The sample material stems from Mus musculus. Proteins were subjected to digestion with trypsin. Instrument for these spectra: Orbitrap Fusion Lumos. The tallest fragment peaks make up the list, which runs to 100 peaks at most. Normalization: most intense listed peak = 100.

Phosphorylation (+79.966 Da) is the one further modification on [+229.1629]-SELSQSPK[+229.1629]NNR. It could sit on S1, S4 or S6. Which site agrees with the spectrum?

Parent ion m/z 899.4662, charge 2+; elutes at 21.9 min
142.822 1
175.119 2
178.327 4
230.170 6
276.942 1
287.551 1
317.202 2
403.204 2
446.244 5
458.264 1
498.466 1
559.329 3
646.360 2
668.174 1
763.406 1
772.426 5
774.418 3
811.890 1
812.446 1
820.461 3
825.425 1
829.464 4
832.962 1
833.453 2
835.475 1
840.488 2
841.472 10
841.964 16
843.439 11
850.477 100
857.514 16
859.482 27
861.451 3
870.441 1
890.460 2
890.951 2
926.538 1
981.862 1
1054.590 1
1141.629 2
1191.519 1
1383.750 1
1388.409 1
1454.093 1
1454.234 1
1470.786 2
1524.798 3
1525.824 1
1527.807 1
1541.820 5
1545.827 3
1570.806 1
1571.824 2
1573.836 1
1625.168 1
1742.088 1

b4 at 646.360 and b5 at 774.418 can be matched with the modification on S6, but not with it on S4. Judged by b2 at 446.244, b3 at 559.329 and b5 at 774.418, the fit is to S6 and not to S1. The peptide is [+229.1629]-SELSQS[+79.9663]PK[+229.1629]NNR; the site is S6.

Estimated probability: 99%
Assigned peaks:
850.477,p-98^2+
857.514,y5
843.439,b6-98
230.170,intact tag
446.244,b2
559.329,b3
774.418,b5
646.360,b4
317.202,b1
403.204,y3
1141.629,y8-98
175.119,y1
840.488,y5-17
890.951,p-17^2+
890.460,p-18^2+
926.538,y6-98
1383.750,y10-98
1525.824,b10-98
1054.590,y7-98